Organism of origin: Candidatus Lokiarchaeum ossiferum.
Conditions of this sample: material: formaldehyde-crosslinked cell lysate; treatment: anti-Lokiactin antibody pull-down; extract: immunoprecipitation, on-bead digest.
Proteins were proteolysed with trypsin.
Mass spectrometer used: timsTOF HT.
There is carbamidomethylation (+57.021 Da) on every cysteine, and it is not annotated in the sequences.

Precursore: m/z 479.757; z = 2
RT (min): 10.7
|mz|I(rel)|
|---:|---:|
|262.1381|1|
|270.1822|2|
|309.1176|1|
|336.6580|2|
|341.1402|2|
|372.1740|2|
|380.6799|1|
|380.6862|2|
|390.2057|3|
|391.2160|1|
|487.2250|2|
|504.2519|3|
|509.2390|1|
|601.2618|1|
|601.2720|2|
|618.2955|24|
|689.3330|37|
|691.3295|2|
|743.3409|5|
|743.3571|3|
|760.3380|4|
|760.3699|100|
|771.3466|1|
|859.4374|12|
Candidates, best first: unassigned